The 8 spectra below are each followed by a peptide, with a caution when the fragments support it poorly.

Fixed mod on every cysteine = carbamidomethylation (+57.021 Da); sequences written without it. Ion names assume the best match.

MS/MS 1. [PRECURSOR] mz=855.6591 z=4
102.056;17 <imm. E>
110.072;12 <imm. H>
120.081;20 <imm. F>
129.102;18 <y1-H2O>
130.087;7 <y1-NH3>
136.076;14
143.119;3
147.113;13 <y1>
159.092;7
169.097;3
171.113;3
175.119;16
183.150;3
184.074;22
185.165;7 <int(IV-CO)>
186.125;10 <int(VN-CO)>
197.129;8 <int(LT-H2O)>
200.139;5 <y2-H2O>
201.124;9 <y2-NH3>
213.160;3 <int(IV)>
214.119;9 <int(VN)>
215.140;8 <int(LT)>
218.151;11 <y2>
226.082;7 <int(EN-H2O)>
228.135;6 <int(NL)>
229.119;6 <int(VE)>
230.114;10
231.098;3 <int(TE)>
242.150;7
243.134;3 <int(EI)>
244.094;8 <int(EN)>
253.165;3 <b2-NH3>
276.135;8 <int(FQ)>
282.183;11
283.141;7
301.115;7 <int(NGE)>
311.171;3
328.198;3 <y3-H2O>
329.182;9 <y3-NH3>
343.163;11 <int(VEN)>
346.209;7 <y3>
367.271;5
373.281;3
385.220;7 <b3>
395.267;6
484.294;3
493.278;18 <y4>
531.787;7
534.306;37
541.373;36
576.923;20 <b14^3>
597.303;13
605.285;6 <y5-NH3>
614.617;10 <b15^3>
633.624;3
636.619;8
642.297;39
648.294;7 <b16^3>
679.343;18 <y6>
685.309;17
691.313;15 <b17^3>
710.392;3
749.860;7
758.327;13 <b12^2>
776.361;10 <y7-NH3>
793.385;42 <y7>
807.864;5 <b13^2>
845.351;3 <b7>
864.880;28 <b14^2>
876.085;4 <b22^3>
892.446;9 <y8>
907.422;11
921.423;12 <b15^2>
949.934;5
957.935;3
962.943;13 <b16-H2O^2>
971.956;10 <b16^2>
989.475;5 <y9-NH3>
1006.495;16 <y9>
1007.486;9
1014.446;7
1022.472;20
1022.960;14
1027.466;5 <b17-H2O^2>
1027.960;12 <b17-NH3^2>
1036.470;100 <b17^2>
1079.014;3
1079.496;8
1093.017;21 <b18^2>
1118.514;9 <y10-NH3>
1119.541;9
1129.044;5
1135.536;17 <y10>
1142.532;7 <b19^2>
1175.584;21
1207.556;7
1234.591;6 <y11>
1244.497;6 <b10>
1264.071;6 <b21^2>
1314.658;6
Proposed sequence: LRDCNGEFHDRDVNLTEIVENVNGEFQAK as its M+1 isotope
Confidence in the match: very strong
Other candidates: n/a
Modified residues: only the fixed ones
Order taken from the database: L1-D3, C4-E7, F8-D10, R11-D12, G24-E25

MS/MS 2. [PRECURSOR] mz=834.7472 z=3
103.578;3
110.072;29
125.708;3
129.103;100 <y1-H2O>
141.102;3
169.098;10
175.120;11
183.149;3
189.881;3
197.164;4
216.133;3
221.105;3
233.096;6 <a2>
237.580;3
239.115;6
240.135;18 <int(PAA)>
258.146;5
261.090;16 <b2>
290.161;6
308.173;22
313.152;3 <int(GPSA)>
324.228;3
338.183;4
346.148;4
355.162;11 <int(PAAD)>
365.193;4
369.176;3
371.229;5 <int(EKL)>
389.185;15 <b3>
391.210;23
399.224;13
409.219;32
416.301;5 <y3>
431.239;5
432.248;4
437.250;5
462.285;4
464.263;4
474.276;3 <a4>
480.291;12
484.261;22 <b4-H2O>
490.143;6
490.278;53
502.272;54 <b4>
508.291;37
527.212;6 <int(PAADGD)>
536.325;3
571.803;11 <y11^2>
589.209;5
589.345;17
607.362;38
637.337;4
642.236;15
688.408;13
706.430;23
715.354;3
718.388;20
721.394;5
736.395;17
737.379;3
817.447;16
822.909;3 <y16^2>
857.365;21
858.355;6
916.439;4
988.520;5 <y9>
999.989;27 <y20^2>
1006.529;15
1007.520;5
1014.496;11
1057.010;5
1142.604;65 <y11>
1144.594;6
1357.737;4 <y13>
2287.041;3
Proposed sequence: MEKLPAADGDDSKPGPSAMGELRK as its M+2 isotope
Confidence in the match: strong
Other candidates: n/a
Modified residues: none
Order taken from the database: M1-E2, P5-D8, G9-D11, S12-K13, P14-G15, P16-E21, L22-K24

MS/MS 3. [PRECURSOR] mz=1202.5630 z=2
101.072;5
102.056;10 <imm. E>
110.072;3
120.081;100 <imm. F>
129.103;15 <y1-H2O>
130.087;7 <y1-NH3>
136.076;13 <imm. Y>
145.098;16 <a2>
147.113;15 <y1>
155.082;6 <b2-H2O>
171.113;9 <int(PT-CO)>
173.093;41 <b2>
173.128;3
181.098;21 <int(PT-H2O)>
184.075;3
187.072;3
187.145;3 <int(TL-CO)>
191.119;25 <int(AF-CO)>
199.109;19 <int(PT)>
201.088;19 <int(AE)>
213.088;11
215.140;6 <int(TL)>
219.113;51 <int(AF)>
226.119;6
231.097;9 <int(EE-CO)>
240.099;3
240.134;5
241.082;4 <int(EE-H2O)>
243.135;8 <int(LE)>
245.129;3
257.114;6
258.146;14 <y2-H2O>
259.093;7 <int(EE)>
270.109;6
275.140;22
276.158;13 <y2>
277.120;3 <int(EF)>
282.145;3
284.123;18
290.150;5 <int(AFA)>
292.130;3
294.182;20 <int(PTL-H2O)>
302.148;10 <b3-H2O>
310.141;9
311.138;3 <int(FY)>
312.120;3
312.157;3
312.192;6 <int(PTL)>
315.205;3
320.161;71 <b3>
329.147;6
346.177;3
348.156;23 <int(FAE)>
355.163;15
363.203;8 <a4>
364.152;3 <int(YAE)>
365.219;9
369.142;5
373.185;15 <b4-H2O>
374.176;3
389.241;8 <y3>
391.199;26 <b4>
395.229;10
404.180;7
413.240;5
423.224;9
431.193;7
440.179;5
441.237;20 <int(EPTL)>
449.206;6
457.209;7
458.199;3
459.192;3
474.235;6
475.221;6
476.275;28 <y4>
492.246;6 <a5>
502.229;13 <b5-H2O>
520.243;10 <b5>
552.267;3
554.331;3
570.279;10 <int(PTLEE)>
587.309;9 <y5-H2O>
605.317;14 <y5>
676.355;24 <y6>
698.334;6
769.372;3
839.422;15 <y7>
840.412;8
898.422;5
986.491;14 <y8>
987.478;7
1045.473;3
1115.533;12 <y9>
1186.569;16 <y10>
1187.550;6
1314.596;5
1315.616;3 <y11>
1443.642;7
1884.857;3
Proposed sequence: TAFAEPTLEEQ[Deamidated]AEFYAESIEK
Confidence in the match: weak
Other candidates: TAFAEPTLEEQAEFYAESIEK as its M+1 isotope (very weak)
The extra dalton could be deamidation or an isotope peak.

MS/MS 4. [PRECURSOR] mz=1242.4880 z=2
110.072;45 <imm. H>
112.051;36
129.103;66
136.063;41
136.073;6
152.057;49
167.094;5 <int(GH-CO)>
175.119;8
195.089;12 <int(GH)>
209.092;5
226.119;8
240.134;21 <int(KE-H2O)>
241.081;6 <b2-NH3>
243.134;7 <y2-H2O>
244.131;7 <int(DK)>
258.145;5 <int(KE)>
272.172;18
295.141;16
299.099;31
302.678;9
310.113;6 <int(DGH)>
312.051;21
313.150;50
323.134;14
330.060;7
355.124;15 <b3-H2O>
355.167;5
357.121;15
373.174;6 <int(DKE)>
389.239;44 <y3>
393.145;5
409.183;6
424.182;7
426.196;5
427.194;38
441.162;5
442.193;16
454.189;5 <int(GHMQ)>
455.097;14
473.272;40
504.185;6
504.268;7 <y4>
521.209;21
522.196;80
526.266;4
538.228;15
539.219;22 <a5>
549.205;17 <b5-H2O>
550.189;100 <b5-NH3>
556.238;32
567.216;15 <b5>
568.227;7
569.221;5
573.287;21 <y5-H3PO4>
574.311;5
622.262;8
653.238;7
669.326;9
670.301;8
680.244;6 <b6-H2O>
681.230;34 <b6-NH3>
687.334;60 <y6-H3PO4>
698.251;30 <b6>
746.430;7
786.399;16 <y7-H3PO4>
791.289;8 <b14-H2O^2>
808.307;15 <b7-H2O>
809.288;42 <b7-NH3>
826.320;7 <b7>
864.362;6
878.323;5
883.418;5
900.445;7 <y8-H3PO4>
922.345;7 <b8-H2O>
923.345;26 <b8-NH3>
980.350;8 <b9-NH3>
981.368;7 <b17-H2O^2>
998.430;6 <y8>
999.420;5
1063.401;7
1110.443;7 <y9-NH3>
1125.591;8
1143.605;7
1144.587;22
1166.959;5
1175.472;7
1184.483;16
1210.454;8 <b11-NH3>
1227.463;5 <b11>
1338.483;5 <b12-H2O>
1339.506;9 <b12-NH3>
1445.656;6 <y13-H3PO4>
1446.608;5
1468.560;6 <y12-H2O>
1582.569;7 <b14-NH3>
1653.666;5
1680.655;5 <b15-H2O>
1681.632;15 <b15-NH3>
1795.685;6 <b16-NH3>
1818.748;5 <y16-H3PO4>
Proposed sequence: QEDGHMQNGTEEENVNS[Phospho]DKEL as its M+1 isotope
Confidence in the match: very strong
Other candidates: n/a
Modified residues: phosphorylation on S17
Order taken from the database: Q1-H5, N8-E11, N14-S17, K19-L21

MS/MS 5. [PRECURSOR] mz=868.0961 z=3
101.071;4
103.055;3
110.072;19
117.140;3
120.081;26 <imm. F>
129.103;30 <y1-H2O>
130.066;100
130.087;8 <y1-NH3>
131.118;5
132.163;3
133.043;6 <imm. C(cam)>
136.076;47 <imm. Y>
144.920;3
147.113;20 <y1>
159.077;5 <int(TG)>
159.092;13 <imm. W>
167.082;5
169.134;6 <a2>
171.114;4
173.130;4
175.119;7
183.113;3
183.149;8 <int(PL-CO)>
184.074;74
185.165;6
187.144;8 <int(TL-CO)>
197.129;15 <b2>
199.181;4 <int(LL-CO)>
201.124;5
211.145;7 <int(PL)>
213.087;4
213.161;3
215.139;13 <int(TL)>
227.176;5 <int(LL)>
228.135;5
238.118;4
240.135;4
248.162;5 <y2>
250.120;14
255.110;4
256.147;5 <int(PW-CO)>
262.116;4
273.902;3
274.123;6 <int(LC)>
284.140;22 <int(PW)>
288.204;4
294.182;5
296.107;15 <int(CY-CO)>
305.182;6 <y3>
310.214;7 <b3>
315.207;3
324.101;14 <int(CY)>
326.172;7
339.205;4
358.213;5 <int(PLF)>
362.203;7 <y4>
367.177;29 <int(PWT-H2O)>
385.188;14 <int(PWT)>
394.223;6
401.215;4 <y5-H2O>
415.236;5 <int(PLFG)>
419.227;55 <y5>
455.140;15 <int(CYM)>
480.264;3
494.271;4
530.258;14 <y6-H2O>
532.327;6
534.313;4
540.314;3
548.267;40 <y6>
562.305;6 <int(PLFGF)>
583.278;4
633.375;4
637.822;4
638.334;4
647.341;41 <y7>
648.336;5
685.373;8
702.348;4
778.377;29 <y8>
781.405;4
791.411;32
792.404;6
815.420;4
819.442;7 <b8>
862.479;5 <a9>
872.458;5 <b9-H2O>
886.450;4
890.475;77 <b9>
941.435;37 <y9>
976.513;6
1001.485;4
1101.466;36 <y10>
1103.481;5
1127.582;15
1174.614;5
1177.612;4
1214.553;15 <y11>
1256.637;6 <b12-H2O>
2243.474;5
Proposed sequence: VPLFGFTGAPWTLLCYMVEGGGTK as its M+1 isotope
Confidence in the match: very strong
Other candidates: n/a
Modified residues: only the fixed ones
Order taken from the database: V1-P2, F4-G8, P10-L13

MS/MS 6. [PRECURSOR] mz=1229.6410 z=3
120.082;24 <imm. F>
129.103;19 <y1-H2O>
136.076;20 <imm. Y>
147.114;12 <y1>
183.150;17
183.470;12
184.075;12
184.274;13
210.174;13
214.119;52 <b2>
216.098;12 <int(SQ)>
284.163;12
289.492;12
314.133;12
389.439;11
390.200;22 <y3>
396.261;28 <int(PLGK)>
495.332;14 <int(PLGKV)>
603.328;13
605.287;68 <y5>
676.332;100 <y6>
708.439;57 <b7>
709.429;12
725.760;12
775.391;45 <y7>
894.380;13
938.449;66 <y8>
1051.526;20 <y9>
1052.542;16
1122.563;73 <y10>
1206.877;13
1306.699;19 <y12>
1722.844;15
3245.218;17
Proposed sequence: VNPLGKVPTFVGADGYTLFECIAIAIYVASQNEK as its M+2 isotope
Confidence in the match: strong
Other candidates: n/a
Modified residues: only the fixed ones
Order taken from the database: V1-N2, P3-V7, P8-I22, A23-I24, S30-Q31, N32-E33

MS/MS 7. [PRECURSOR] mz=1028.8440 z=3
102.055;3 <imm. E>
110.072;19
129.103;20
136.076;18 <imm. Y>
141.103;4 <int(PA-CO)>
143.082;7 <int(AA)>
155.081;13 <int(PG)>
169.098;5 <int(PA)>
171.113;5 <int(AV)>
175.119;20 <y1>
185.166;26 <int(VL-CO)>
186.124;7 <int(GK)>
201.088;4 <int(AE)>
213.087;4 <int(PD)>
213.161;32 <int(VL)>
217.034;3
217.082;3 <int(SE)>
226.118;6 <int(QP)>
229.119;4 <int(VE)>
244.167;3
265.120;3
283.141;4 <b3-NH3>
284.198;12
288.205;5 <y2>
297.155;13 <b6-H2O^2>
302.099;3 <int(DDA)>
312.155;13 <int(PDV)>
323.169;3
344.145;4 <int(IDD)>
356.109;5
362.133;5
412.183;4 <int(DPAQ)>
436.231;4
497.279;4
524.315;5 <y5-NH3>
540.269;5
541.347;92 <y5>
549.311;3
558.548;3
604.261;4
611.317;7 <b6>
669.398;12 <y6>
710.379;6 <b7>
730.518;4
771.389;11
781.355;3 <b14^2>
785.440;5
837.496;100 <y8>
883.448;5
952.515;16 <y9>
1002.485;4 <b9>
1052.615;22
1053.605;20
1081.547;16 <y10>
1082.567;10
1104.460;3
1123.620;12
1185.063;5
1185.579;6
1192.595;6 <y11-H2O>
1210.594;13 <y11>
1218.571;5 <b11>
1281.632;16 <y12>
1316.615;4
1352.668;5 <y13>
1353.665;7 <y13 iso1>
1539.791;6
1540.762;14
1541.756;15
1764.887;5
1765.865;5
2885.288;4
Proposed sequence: NGKPDVVEYSEIDDAVAAEEDPAQPGVLR as its M+1 isotope
Confidence in the match: strong
Other candidates: n/a
Modified residues: none
Order taken from the database: N1-V6, E8-Y9, S10-E11, I12-D14, A15-V16, P22-A23, P25-V27

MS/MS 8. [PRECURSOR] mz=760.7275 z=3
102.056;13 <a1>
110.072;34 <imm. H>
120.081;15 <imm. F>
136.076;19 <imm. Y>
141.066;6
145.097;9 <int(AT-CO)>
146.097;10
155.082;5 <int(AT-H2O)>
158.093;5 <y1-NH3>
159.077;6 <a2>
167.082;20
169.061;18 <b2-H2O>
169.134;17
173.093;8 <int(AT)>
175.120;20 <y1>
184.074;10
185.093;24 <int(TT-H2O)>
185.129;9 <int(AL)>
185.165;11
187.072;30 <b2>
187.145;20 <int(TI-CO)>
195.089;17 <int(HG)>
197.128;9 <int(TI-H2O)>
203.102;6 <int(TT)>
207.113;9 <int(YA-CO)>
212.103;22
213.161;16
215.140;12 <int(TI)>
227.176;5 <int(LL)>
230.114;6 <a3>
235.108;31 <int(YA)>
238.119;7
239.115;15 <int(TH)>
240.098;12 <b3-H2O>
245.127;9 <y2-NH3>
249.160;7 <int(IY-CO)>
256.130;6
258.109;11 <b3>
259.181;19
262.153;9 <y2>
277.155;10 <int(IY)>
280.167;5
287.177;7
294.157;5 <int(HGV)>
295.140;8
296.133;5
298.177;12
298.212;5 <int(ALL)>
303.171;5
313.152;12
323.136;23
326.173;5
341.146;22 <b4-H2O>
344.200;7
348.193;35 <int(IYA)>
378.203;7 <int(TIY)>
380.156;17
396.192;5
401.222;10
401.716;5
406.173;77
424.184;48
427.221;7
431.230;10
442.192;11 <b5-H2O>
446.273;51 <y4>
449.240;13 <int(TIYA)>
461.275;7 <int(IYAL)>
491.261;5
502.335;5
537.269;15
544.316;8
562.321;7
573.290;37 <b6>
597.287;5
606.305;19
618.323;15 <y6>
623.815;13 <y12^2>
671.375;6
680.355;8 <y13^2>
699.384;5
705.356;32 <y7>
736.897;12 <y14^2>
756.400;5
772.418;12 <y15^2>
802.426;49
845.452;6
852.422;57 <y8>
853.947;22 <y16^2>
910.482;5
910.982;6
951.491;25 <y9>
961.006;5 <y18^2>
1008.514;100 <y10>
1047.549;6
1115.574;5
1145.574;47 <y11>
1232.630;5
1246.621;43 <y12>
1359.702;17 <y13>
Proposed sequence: EGATTIYALLTHGVFSGDAISR as its M+1 isotope
Confidence in the match: very strong
Other candidates: n/a
Modified residues: none
Order taken from the database: E1-G2, T5-I6, G17-D18, A19-I20

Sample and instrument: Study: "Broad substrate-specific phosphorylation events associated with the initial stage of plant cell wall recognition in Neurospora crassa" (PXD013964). The biological material was derived from Neurospora crassa. For digestion, trypsin was used. Instrument for these spectra: Q Exactive.